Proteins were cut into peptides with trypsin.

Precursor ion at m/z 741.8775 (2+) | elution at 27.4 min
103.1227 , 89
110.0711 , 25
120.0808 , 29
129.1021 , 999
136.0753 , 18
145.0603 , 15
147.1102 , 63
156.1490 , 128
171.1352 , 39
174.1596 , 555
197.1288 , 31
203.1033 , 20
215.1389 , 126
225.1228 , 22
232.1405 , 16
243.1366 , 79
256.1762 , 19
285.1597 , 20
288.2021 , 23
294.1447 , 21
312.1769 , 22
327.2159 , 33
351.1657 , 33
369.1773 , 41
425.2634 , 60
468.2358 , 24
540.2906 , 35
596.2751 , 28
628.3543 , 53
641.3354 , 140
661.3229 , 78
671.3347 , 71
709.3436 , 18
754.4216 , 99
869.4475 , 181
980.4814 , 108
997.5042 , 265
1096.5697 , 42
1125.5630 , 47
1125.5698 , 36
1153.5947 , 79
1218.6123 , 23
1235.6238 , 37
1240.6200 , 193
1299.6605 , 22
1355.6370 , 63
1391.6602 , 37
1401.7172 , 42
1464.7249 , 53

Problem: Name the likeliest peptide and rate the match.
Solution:
1. ELSGVQDITDLHR 0.99

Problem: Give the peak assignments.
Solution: 312.18 = y2 +HR | 425.26 = y3 +L | 540.29 = y4 +D | 641.34 = y5 +T | 754.42 = y6 +I | 869.45 = y7 +D | 997.50 = y8 +Q | 1096.57 = y9 +V | 1153.59 = y10 +G | 1240.62 = y11 +S | 243.14 = b2 +EL | 980.48 = y8-NH3 | 225.12 = b2-H2O | 369.18 = b4-H2O | 215.14 = a2 | 110.07 = Imm-H

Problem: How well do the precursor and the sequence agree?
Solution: Theoretical m/z 741.8810; mass error -4.7 ppm.